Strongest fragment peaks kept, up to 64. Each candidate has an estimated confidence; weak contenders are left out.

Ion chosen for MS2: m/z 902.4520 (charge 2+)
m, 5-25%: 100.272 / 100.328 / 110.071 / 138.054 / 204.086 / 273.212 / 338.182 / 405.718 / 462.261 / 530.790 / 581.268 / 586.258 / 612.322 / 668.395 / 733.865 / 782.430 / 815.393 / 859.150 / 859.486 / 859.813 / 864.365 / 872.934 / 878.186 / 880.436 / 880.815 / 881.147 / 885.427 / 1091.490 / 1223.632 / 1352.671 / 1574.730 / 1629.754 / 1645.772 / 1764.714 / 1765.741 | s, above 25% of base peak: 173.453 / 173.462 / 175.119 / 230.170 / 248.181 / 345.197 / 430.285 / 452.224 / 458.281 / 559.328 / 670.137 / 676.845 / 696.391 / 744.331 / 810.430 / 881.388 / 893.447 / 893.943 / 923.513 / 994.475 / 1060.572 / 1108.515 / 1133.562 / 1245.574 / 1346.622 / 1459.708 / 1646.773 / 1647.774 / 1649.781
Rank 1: (+229.16)-DITHNIHYENYR - 0.99
Mods: a TMT 6/10/11-plex tag on the N-terminus
Molecular formula: C77[13C]4H119N22[15N]O24
Calculated monoisotopic mass: 1802.8903 Da
Share of listed intensity explained: 61%
Cleavages seen: 11 of 11
Order taken from the database: none
Interpreted peaks: 110.07 -> imm. H, 175.12 -> y1, 230.17 -> tag ion, 338.18 -> y2, 345.20 -> b1, 430.29 -> a2, 452.22 -> y3, 458.28 -> b2, 462.26 -> b6++, 530.79 -> b7++, 559.33 -> b3, 581.27 -> y4, 612.32 -> b8++, 668.40 -> a4, 676.85 -> b9++, 696.39 -> b4, 733.87 -> b10++, 744.33 -> y5, 782.43 -> a5, 810.43 -> b5, 815.39 -> b11++, 864.37 -> y6-NH3, 881.39 -> y6, 893.45 -> precursor-H2O++, 893.94 -> precursor-NH3++, 923.51 -> b6, 994.48 -> y7, 1060.57 -> b7, 1091.49 -> y8-NH3, 1108.52 -> y8, 1223.63 -> b8, 1245.57 -> y9, 1346.62 -> y10, 1352.67 -> b9, 1459.71 -> y11

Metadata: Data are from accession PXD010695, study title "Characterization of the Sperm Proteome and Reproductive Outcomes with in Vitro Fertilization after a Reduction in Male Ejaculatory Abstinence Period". The sample comes from Homo sapiens. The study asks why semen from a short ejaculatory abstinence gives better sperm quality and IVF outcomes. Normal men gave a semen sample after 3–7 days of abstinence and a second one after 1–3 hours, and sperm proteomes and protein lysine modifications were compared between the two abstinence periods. Sample details: material: sperm from semen; clinical group: normal. The digest was prepared with trypsin. Note that the data were acquired on Orbitrap Fusion with HCD fragmentation.